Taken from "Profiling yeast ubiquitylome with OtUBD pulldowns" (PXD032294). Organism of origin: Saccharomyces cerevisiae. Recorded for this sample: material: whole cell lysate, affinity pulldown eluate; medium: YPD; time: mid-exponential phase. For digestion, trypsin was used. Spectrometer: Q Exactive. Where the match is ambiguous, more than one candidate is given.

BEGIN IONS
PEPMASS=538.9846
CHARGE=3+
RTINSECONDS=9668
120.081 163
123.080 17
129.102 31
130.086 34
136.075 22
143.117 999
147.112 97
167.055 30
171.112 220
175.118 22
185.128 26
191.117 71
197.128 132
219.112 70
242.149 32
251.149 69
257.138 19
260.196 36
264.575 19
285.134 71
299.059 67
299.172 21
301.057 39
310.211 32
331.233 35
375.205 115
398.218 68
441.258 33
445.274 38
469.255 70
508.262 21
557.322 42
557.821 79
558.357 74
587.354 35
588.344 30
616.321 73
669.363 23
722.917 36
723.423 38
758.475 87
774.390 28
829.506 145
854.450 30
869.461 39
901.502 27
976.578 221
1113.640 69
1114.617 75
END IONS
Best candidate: GIAFIHFASILNAIK
Est. probability: 99%
Also possible: none
Modifications: none
Matched intensity: 75%
Bonds covered: 11 of 14
Protein's organism: Saccharomyces cerevisiae
Precursor neutral mass: 1613.932 Da
Fragment annotation:
* 120.08 = imm F
* 129.10 = y(1)-H2O
* 130.09 = y(1)-NH3
* 143.12 = a(2)
* 147.11 = y(1)
* 171.11 = b(2)
* 185.13 = internal IA
* 191.12 = internal AF-CO
* 219.11 = internal AF
* 242.15 = b(3)
* 251.15 = internal IH
* 257.14 = internal HF-CO
* 260.20 = y(2)
* 285.13 = internal HF
* 299.17 = internal LNA
* 331.23 = y(3)
* 398.22 = internal FIH
* 445.27 = y(4)
* 469.26 = internal AFIH
* 557.32 = y(10)^2+
* 558.36 = y(5)
* 669.36 = b(13)-H2O^2+
* 722.92 = y(13)^2+
* 723.42 = y(13)^2+ 13C
* 758.48 = y(7)
* 829.51 = y(8)
* 976.58 = y(9)
* 1113.64 = y(10)